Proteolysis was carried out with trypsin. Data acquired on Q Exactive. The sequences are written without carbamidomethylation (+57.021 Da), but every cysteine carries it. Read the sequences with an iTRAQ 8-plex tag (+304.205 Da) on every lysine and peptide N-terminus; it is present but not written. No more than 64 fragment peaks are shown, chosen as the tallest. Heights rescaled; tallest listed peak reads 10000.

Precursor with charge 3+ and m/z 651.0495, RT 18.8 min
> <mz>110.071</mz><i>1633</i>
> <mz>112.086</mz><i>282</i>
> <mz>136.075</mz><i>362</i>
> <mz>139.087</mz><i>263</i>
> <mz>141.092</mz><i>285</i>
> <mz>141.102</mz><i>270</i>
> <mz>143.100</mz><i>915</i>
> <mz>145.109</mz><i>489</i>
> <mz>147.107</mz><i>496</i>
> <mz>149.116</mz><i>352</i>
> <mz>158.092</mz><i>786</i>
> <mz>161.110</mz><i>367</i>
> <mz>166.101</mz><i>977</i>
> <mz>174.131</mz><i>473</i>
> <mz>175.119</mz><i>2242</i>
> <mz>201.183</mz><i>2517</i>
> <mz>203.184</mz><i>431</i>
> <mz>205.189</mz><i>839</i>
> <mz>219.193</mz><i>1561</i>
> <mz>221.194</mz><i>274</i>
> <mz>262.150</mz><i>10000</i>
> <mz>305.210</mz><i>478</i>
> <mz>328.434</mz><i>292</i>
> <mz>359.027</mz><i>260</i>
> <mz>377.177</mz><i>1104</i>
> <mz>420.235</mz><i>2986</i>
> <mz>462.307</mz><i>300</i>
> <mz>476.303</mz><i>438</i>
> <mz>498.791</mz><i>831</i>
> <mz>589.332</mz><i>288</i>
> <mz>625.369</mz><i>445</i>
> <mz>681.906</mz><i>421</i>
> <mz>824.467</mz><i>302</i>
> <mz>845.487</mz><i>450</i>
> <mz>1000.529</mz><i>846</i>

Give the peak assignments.
112.086 -> imm(R-17), 158.092 -> y1-17, 175.119 -> y1, 262.150 -> y2, 305.210 -> tag ion, 377.177 -> y3, 420.235 -> b1, 476.303 -> b3(2+), 589.332 -> y5, 625.369 -> b6(2+), 681.906 -> b7(2+), 845.487 -> b10(2+), 1000.529 -> y9

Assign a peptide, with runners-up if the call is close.
#1 DVKPSNILVN[+0.9840]SR: 0.99